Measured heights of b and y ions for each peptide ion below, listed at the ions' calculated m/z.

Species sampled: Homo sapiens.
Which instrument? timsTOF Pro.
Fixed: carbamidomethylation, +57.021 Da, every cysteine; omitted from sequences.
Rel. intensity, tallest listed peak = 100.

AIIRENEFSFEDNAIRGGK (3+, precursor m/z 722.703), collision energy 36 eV
417.257 61 y4
480.249 66 y9^2+
487.259 66 b8^2+
530.341 10 y5
530.775 76 b9^2+
553.783 91 y10^2+
601.378 52 y6
670.833 100 y12^2+
697.399 30 b6
715.421 48 y7
826.442 61 b7
830.448 41 y8
934.948 76 y16^2+
953.476 43 b16^2+
959.490 37 y9
973.510 8 b8
991.490 68 y17^2+
1060.542 65 b9
1106.559 43 y10
1193.591 43 y11
1340.659 40 y12

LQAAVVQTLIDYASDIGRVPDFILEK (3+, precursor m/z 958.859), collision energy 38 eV
242.150 78 b2
384.224 64 b4
483.293 62 b5
582.361 94 b6
710.420 57 b7
780.425 58 y14^2+
861.472 61 y7
861.957 66 y15^2+
924.551 65 b9
960.540 58 y8
976.012 38 y17^2+
1032.554 57 y18^2+
1083.078 67 y19^2+
1147.107 100 y20^2+
1196.642 71 y21^2+
1246.176 49 y22^2+
1281.694 94 y23^2+
1317.213 37 y24^2+

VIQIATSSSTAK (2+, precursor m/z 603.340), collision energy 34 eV
319.198 100 y3
341.218 89 b3
406.230 46 y4
454.302 33 b4
493.262 47 y5
580.294 74 y6
626.387 44 b6
681.341 76 y7
713.419 43 b7
752.378 81 y8
865.463 85 y9
993.521 80 y10

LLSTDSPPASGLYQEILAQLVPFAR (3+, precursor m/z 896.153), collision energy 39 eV
490.277 57 y4
589.346 63 y5
617.314 98 b6
702.430 61 y6
830.488 72 y7
882.457 43 b9
938.520 73 y17^2+
1014.609 51 y9
1035.573 100 y19^2+
1136.602 35 y21^2+

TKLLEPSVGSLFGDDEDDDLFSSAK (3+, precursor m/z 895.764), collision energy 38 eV
385.226 58 b7^2+
563.329 64 b11^2+
585.361 100 b5
636.864 53 b12^2+
652.366 83 y6
665.374 51 b13^2+
767.393 60 y7
769.445 77 b7
780.401 70 b15^2+
882.420 42 y8
909.389 40 y17^2+
959.949 36 b18^2+
997.447 39 y9
1050.966 66 y20^2+
1125.651 34 b11
1356.544 46 y12

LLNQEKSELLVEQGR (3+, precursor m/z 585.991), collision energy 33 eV
351.201 61 y6^2+
360.199 50 y3
489.242 56 y4
588.310 96 y5
598.320 38 b5
644.349 94 y11^2+
701.394 94 y6
708.378 62 y12^2+
726.414 39 b6
765.400 85 y13^2+
813.446 97 b7
814.478 36 y7
821.942 56 y14^2+
942.489 47 b8
943.521 100 y8
1030.553 64 y9
1055.573 38 b9
1158.648 55 y10

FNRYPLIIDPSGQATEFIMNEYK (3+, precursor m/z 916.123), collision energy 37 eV
439.219 35 y3
452.756 100 b7^2+
472.731 51 y7^2+
509.298 59 b8^2+
553.262 72 y4
581.283 36 b4
684.302 66 y5
687.364 68 b12^2+
751.394 77 b13^2+
786.912 87 b14^2+
791.420 42 b6
797.386 37 y6
807.877 57 y14^2+
837.436 48 b15^2+
865.391 43 y15^2+
901.957 32 b16^2+
904.504 54 b7
921.933 72 y16^2+
944.455 40 y7
1017.588 31 b8
1032.033 40 b18^2+
1073.497 29 y8
1083.543 59 y19^2+
1132.615 29 b9
1174.545 25 y9
1373.641 31 y11
1373.721 39 b12
1430.662 37 y12

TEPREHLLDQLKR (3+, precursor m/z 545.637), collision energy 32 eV
231.098 77 b2
544.357 66 y4
546.278 35 b9^2+
659.383 100 y5
702.907 85 y11^2+
750.353 80 b6
767.428 83 y12^2+
772.468 37 y6